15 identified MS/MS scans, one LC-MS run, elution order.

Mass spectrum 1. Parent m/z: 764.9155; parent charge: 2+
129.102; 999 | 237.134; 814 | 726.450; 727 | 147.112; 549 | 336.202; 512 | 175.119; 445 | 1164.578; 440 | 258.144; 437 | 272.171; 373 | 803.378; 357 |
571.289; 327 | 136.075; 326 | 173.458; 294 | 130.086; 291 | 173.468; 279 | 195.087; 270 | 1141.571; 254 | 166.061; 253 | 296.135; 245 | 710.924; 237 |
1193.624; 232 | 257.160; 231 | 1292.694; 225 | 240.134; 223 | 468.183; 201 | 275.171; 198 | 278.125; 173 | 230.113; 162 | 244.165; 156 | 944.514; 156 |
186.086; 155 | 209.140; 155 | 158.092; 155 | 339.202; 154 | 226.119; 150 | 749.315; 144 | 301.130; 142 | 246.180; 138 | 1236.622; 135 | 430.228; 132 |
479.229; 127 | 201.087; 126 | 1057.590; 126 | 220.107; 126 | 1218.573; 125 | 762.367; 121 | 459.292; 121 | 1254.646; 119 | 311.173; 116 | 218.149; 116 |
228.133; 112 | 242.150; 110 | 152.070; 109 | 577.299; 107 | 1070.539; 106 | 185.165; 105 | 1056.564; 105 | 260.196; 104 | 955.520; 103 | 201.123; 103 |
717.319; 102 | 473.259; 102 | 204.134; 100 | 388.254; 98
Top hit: VHVHTNDPGLAIQK
How sure: very strong
Mods: none | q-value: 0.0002
Labelled peaks: y1-H2O at 129.10, b2 at 237.13, y7 at 726.45, y1 at 147.11, b3 at 336.20, y2-NH3 at 258.14, b7 at 803.38, b11++ at 571.29, y1-NH3 at 130.09, b11 at 1141.57, y11 at 1193.62, y2-H2O at 257.16, y12 at 1292.69, HTND internal at 468.18, y2 at 275.17, a2 at 209.14, PGLA internal at 339.20, b9++ at 479.23, y4 at 459.29, b12 at 1254.65, IQ internal at 242.15, b10 at 1070.54, y10 at 1056.56, y9 at 955.52, b4 at 473.26, y3 at 388.25

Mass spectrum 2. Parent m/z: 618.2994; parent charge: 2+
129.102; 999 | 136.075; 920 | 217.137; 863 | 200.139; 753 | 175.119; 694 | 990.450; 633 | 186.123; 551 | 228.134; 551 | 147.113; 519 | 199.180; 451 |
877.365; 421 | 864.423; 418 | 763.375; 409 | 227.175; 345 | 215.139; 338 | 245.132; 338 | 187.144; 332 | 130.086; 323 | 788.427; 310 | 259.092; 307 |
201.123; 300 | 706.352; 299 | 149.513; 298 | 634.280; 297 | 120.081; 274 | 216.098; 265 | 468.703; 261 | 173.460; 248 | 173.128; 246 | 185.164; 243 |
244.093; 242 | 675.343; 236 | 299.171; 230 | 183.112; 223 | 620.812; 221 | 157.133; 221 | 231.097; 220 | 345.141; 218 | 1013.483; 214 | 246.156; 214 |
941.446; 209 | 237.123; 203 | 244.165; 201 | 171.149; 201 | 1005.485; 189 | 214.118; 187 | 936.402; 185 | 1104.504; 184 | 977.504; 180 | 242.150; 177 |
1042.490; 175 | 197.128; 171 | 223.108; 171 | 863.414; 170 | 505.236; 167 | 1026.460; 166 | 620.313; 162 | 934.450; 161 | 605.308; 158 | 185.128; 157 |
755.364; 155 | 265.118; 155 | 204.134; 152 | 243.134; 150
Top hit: EELTGPEYAAR
How sure: very strong
Mods: none | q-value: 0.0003
Labelled peaks: immonium Y at 136.08, y1 at 175.12, b9 at 990.45, y8 at 864.42, y7 at 763.38, b2 at 259.09, y6 at 706.35, a2 at 231.10, y2 at 246.16, y9 at 977.50

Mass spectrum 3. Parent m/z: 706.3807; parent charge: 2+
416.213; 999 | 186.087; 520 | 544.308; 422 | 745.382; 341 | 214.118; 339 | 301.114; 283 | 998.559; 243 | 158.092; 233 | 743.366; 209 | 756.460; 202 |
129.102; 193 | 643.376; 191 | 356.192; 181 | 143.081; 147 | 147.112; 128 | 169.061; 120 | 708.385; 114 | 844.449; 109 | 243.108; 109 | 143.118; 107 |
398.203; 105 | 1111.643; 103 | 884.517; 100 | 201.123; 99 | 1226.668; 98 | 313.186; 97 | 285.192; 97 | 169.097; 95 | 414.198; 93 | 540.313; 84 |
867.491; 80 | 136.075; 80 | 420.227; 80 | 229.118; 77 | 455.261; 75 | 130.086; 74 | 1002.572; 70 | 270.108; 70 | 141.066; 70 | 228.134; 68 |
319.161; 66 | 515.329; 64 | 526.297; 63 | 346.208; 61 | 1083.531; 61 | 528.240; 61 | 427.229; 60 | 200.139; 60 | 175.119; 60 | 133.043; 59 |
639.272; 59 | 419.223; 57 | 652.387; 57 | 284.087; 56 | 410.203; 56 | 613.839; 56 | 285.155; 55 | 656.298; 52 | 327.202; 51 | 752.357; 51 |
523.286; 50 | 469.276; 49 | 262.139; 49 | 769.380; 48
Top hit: NADLNQLVKPGDK
How sure: very strong
Mods: none | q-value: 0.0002
Labelled peaks: y4 at 416.21, b2 at 186.09, y5 at 544.31, b3 at 301.11, y9 at 998.56, a2 at 158.09, y7 at 756.46, y1-H2O at 129.10, y6 at 643.38, LNQ internal at 356.19, y1 at 147.11, b2-NH3 at 169.06, NQ internal at 243.11, y4-H2O at 398.20, y10 at 1111.64, y8 at 884.52, DL-CO internal at 201.12, y11 at 1226.67, y6-H2O++ at 313.19, b4 at 414.20, y8-NH3 at 867.49, DL internal at 229.12, NQLV internal at 455.26, y1-NH3 at 130.09, PGD internal at 270.11, LN internal at 228.13, y3 at 319.16, y5-H2O at 526.30, b5 at 528.24, LN-CO internal at 200.14, b6-NH3 at 639.27, b3-NH3 at 284.09, y11++ at 613.84, b6 at 656.30, b7-NH3 at 752.36, LNQL internal at 469.28, y2 at 262.14, b7 at 769.38

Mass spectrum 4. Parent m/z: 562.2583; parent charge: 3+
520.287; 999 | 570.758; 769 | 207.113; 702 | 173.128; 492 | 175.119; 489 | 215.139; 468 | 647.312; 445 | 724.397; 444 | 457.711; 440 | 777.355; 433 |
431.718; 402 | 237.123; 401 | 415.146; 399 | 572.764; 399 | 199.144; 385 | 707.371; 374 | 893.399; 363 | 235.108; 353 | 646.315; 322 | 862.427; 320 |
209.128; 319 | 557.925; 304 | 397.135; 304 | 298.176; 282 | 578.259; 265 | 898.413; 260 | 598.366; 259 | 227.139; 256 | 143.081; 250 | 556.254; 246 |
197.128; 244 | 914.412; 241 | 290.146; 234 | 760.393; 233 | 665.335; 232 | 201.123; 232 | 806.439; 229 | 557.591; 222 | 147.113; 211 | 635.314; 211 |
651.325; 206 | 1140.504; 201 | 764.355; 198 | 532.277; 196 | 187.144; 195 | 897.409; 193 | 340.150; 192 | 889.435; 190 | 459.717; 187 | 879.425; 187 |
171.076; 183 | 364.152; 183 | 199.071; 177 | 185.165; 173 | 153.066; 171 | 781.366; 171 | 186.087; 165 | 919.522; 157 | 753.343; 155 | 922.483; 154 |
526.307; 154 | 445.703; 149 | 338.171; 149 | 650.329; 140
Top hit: QSDTLPEHMNLEDR
How sure: very strong
Mods: none | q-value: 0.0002
Labelled peaks: y9++ at 570.76, y1 at 175.12, y7++ at 457.71, y6 at 777.36, b4-NH3 at 415.15, y5 at 646.32, parent-H2O+++ at 556.25, y7 at 914.41, y2 at 290.15, y9 at 1140.50, y4 at 532.28, b2-NH3 at 199.07, b7-H2O at 753.34, b8-H2O++ at 445.70

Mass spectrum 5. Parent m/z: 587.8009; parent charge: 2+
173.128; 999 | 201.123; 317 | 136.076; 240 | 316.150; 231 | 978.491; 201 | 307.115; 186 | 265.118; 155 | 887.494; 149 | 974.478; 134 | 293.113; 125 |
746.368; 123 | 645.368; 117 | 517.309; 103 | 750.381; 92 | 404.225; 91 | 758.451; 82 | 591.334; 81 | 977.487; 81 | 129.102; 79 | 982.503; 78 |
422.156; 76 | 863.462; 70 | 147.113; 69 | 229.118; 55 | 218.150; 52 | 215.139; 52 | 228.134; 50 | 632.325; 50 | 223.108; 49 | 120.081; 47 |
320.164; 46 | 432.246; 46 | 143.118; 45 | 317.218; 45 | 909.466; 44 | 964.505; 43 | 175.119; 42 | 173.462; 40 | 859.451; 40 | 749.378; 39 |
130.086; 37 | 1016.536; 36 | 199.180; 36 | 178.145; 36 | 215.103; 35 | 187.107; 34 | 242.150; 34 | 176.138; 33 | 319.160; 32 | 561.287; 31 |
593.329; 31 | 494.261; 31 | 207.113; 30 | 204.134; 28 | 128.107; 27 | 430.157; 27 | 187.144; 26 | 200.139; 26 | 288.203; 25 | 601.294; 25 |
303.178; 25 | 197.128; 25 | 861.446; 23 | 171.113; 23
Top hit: SIDINAEDVAK
How sure: very strong
Mods: none | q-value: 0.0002
Labelled peaks: a2 at 173.13, b2 at 201.12, b3 at 316.15, y9 at 974.48, y7 at 746.37, y1-H2O at 129.10, y1 at 147.11, ID internal at 229.12, y2 at 218.15, IN internal at 228.13, y6 at 632.33, y4 at 432.25, VA-CO internal at 143.12, y3 at 317.22, y8 at 859.45, y1-NH3 at 130.09, DV internal at 215.10, DV-CO internal at 187.11, y5 at 561.29, NAED internal at 430.16, y2-H2O at 200.14, VA internal at 171.11

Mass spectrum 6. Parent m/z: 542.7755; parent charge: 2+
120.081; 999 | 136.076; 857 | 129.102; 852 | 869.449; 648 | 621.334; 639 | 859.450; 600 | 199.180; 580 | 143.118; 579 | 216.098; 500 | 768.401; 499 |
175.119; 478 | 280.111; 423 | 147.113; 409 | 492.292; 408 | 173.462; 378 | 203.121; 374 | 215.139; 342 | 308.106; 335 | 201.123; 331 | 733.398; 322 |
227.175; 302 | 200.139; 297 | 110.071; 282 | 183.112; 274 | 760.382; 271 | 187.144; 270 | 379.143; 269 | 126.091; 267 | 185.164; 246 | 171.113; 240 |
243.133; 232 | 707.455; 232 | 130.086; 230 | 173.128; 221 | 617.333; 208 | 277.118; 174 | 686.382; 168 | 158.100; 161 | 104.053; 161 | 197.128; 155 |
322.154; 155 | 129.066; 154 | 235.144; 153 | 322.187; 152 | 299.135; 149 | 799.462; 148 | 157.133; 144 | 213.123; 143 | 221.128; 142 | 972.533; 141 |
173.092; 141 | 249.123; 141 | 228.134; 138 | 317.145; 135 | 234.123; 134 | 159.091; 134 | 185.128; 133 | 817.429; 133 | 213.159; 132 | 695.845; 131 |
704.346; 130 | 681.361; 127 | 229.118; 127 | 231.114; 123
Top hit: TNTFEAVFR
How sure: very strong
Mods: none | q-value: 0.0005
Labelled peaks: immonium F at 120.08, y7 at 869.45, y5 at 621.33, b2 at 216.10, y6 at 768.40, y1 at 175.12, y4 at 492.29, y2 at 322.19, b3-H2O at 299.14, b3 at 317.15

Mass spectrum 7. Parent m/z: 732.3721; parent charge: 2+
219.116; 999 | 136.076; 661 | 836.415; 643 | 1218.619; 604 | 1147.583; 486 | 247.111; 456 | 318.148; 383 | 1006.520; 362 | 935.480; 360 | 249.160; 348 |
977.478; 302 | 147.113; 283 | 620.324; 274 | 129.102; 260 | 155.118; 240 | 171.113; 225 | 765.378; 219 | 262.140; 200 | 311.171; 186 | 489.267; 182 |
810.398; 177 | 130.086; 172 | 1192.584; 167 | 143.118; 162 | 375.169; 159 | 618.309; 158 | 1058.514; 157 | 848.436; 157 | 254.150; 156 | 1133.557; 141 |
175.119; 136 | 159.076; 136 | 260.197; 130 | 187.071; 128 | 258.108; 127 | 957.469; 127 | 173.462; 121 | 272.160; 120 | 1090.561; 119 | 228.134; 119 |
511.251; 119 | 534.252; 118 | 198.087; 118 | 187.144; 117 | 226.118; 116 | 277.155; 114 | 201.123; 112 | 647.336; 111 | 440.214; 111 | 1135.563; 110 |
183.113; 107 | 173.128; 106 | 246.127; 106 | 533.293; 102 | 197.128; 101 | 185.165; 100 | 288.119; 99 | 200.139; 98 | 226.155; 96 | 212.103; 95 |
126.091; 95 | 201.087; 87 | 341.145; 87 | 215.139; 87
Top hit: LGTGEAVAFENIDK
How sure: very strong
Mods: none | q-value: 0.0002
Labelled peaks: y7 at 836.42, y9 at 1006.52, y8 at 935.48, y1 at 147.11, y1-H2O at 129.10, b2 at 171.11, y6 at 765.38, y2 at 262.14, b4-H2O at 311.17, y4 at 489.27, y1-NH3 at 130.09, y11 at 1192.58, a2 at 143.12, y5 at 618.31, b3-H2O at 254.15, GEA internal at 258.11, b10-H2O at 957.47, b3 at 272.16, b6-H2O at 511.25, b5-H2O at 440.21, y10 at 1135.56, TGE internal at 288.12

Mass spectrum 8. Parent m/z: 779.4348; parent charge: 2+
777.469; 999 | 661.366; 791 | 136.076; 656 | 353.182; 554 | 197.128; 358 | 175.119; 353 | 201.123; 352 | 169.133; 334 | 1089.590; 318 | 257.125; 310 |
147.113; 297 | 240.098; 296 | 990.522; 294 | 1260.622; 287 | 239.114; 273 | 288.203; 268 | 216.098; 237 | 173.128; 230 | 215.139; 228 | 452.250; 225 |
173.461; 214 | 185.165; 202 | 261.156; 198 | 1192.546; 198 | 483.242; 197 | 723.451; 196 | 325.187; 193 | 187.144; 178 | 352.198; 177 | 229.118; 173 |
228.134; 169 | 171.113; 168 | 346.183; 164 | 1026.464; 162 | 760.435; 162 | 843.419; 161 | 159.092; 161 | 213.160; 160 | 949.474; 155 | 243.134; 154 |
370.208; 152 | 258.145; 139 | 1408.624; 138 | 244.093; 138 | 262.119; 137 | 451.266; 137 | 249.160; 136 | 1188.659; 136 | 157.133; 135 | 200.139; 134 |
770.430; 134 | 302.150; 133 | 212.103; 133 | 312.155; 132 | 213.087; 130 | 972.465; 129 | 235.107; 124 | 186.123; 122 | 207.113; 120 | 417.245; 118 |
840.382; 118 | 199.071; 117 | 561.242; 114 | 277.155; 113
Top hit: QQIVVTEVPFGVNK
How sure: very strong
Mods: none | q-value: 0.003
Labelled peaks: y6 at 661.37, b3-NH3 at 353.18, y10 at 1089.59, b2 at 257.13, y1 at 147.11, b2-NH3 at 240.10, y9 at 990.52, b2-H2O at 239.11, b4-NH3 at 452.25, y2 at 261.16, b3-H2O at 352.20, y7 at 760.44, b3 at 370.21, b4-H2O at 451.27, y11 at 1188.66, parent-H2O++ at 770.43, PFG internal at 302.15, y4 at 417.25

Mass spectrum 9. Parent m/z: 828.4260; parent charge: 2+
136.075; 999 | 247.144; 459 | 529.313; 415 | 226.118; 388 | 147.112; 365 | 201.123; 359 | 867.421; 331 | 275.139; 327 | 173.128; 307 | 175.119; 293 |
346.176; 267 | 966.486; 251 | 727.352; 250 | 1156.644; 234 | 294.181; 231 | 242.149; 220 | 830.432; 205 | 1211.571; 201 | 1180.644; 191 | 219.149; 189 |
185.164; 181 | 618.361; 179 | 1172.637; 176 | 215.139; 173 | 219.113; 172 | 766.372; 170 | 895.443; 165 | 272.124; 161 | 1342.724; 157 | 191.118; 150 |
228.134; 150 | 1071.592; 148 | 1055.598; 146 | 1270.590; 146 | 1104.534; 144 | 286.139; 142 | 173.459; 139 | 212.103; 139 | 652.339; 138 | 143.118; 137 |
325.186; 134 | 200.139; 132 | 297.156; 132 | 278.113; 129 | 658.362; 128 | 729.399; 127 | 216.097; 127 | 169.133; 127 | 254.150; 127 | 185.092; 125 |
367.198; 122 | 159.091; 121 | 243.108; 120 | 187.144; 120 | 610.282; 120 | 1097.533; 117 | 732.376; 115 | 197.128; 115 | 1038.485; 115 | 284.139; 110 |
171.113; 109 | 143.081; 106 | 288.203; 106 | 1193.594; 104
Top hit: FAYNADKDLPNLFK
How sure: strong
Mods: none | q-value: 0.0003
Labelled peaks: immonium Y at 136.08, y1 at 147.11, y2 at 294.18, y5 at 618.36, b2 at 219.11, a2 at 191.12, y9-H2O at 1071.59, b9 at 1038.49

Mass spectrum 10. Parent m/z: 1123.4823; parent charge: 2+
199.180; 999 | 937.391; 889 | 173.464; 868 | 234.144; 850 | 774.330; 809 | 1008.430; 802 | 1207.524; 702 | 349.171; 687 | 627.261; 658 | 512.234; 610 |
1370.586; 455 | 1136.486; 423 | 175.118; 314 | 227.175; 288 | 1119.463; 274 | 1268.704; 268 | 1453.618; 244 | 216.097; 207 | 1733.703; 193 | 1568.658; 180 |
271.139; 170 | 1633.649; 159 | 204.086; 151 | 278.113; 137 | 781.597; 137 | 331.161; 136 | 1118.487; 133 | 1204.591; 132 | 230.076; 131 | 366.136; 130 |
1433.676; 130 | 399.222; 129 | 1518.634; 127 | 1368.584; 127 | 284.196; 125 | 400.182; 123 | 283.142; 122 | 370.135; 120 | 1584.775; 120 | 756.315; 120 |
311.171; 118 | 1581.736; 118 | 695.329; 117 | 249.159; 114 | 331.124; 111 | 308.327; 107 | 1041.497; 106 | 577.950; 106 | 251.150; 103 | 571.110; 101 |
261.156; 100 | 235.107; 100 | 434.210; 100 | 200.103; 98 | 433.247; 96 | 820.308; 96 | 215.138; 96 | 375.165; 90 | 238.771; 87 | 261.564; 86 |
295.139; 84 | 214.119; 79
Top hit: IIGDNTDM(+15.99)YAQAYFDYDSK
How sure: very strong
Mods: oxidation on M8 | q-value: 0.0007
Labelled peaks: a2 at 199.18, y7 at 937.39, y2 at 234.14, y6 at 774.33, y8 at 1008.43, y10 at 1207.52, y3 at 349.17, y5 at 627.26, y4 at 512.23, y11 at 1370.59, y9 at 1136.49, b2 at 227.18, y9-NH3 at 1119.46, y12-CH4SO at 1453.62, NT internal at 216.10, y14 at 1733.70, y13-CH4SO at 1568.66, AQA internal at 271.14, y3-H2O at 331.16, y9-H2O at 1118.49, DN internal at 230.08, b4 at 399.22, b3 at 284.20, IGDN internal at 400.18, y6-H2O at 756.32, DNT internal at 331.12, YA internal at 235.11, AQ internal at 200.10

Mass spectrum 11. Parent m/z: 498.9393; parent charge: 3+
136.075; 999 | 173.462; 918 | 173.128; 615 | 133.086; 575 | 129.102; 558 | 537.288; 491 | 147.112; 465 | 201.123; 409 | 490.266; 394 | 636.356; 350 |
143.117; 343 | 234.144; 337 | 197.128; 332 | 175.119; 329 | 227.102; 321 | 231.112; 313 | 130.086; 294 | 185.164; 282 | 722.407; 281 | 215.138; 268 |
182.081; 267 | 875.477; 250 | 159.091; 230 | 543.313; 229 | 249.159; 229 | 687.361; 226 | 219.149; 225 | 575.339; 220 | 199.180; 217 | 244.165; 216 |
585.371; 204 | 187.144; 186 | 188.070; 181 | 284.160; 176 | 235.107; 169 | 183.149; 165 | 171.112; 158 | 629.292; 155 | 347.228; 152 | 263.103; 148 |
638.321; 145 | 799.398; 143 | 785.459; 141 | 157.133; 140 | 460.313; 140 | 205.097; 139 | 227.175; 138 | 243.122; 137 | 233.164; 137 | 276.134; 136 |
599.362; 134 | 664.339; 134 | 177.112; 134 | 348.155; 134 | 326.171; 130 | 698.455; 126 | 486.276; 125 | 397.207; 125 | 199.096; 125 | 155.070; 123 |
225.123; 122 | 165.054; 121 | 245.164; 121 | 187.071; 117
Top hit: FAELLGEVVTTSTK
How sure: strong
Mods: none | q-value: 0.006
Labelled peaks: y1-H2O at 129.10, y5 at 537.29, y1 at 147.11, y6 at 636.36, y1-NH3 at 130.09, b3 at 348.16

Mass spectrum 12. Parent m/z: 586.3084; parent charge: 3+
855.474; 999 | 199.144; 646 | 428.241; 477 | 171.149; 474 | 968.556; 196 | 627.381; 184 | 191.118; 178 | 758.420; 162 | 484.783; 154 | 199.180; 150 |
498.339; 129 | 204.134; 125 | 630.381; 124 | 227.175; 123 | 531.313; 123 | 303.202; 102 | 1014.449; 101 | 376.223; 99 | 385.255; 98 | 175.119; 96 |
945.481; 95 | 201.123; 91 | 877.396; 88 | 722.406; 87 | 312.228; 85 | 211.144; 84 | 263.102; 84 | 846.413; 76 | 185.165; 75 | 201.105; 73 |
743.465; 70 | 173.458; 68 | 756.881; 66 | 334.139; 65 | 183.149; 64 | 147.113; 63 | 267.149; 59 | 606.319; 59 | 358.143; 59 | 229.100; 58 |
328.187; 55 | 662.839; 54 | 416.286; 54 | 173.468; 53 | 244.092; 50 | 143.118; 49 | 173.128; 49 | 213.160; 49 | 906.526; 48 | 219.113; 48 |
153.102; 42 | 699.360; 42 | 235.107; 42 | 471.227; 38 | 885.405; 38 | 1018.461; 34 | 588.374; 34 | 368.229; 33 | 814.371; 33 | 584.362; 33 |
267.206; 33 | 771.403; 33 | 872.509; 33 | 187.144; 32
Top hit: AFTIHDEAELVDIVGK
How sure: very strong
Mods: none | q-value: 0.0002
Labelled peaks: y8-NH3 at 855.47, y8-NH3++ at 428.24, a2 at 191.12, y2 at 204.13, y6 at 630.38, y5 at 531.31, y3 at 303.20, b9 at 1014.45, y7 at 743.47, y1 at 147.11, LVD internal at 328.19, y12++ at 662.84, y4 at 416.29, b2 at 219.11, b8 at 885.41, b7 at 814.37, y8 at 872.51

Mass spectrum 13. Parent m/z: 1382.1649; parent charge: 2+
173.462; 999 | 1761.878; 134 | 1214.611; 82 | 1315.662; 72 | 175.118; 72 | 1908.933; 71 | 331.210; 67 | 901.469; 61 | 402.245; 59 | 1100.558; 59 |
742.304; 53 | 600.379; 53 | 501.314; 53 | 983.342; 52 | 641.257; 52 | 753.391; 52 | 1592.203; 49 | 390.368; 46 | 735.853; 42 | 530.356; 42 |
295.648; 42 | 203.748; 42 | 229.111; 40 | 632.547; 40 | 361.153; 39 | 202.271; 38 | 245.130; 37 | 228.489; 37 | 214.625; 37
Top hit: DPATGENGLFGEFLTNAQGEDVVAGVR
How sure: strong
Mods: none | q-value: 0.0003
Labelled peaks: y17 at 1761.88, y12 at 1214.61, y13 at 1315.66, y1 at 175.12, y18 at 1908.93, y3 at 331.21, y9 at 901.47, y4 at 402.25, y11 at 1100.56, b8 at 742.30, y6 at 600.38, y5 at 501.31

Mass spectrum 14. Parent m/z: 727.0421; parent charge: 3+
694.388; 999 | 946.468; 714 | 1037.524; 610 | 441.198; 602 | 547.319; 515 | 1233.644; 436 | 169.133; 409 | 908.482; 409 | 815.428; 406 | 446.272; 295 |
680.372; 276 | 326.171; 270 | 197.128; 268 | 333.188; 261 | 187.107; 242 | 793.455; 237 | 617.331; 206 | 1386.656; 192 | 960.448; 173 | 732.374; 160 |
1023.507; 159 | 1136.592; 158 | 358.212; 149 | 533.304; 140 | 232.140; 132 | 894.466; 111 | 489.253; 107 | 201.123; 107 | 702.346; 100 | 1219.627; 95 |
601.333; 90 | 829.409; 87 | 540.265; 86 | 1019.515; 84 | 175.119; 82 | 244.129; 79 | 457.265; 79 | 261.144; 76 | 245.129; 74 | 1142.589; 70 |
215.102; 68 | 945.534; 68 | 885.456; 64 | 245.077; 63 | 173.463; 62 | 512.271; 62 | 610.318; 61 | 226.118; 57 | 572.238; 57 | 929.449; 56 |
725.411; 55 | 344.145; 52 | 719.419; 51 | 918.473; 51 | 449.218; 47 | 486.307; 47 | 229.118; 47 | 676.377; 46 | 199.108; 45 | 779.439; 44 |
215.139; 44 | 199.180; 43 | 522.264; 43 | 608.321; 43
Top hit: DVDKPFLMPIEDVFSITGR
How sure: very strong
Mods: none | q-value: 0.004
Labelled peaks: b8 at 946.47, b4-NH3 at 441.20, y11 at 1233.64, b7 at 815.43, y4 at 446.27, y6 at 680.37, IT-H2O internal at 197.13, y3 at 333.19, a2 at 187.11, y11++ at 617.33, y9 at 1023.51, y10 at 1136.59, PFL internal at 358.21, y5 at 533.30, y2 at 232.14, y8 at 894.47, PFLM internal at 489.25, SI internal at 201.12, b6 at 702.35, y1 at 175.12, DK internal at 244.13, PF internal at 245.13, b2 at 215.10, ED internal at 245.08, b8-NH3 at 929.45, EDV internal at 344.15, a8 at 918.47, KPFL internal at 486.31, y7 at 779.44, IT internal at 215.14, b9++ at 522.26, y11-H2O++ at 608.32

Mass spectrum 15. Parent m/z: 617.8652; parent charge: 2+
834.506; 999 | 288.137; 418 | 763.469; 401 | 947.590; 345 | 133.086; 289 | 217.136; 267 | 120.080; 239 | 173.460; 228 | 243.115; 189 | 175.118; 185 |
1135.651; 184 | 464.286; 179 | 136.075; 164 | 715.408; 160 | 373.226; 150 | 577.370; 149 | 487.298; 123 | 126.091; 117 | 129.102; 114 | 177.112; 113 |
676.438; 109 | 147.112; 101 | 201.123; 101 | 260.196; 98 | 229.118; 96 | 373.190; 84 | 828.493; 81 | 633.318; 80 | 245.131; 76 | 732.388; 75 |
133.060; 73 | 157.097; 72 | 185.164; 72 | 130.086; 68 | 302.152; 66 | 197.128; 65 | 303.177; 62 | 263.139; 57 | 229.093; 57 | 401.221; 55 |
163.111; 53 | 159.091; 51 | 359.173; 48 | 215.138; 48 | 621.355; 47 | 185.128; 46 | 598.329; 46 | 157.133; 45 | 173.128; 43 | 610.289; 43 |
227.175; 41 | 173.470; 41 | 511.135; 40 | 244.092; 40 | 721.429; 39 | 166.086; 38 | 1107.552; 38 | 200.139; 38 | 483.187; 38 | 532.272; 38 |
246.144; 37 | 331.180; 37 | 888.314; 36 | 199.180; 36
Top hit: VGMIASVLGFLK
How sure: very strong
Mods: none | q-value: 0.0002
Labelled peaks: y8 at 834.51, b3 at 288.14, y7 at 763.47, y9 at 947.59, MI-CO internal at 217.14, immonium F at 120.08, y11 at 1135.65, y4 at 464.29, a4 at 373.23, y5 at 577.37, a2 at 129.10, y6 at 676.44, y1 at 147.11, y2 at 260.20, GMIA internal at 373.19, MI internal at 245.13, b2 at 157.10, y1-NH3 at 130.09, GMI internal at 302.15, b4 at 401.22, IA internal at 185.13, IA-CO internal at 157.13

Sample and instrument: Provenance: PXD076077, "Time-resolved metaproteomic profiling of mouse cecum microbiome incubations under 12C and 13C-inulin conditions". Cecal microbial cells incubated anaerobically at 37 °C in 10-fold diluted Gifu medium with 4 g/l inulin or U-13C-inulin; proteins trypsin-digested; label-free DDA LC-MS/MS on Orbitrap Fusion. The proteins were cleaved with trypsin. For these measurements the instrument was Orbitrap Fusion and fragmentation was done by HCD.